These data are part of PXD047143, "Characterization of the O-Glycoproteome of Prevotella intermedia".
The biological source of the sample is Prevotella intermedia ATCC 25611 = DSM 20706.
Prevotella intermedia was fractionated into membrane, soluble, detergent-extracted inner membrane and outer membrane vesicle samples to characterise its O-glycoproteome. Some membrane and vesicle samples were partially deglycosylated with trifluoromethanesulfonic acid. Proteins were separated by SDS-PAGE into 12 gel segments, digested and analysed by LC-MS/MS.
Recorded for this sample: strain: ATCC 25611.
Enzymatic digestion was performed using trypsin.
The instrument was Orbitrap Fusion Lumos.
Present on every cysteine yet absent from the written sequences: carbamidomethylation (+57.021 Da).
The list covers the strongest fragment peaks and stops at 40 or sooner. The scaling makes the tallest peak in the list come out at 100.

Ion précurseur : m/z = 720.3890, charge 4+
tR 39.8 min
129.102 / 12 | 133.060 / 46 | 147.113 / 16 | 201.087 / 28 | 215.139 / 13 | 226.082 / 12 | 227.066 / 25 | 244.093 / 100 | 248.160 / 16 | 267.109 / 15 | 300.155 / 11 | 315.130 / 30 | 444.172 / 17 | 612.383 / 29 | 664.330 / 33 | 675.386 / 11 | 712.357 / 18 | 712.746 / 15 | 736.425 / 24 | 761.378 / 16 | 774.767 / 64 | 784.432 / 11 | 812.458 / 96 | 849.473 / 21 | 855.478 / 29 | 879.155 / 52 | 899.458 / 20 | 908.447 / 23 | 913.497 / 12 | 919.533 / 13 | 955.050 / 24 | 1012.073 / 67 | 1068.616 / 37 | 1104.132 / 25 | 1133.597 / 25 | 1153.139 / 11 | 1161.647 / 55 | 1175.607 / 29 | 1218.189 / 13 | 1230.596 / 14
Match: DQAEIDALNAQINELRNRKPEVITK
ID confidence: good, 90%
Mods: none
Chemical formula: C122H208N38O42
Monoisotopic mass: 2877.5308 Da
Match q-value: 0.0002
Neutral mass: 2877.527 Da
Order not fixed by the main ion series: D1-Q2, Q11-I23
Peak labels: y1 = 147.113, y2 = 248.160, y15²⁺ = 919.533, y16²⁺ = 955.050, y17²⁺ = 1012.073, y18²⁺ = 1068.616, y18³⁺ = 712.746, y19²⁺ = 1104.132, y19³⁺ = 736.425, y20²⁺ = 1161.647, y20³⁺ = 774.767, y21²⁺ = 1218.189, y21³⁺ = 812.458, y22³⁺ = 855.478, y23³⁺ = 879.155, b2 = 244.093, b3 = 315.130, b4 = 444.172, y1-H2O = 129.102, y20-NH3²⁺ = 1153.139, b2-H2O = 226.082, b2-NH3 = 227.066, internal AE = 201.087, internal IT = 215.139, internal IDA = 300.155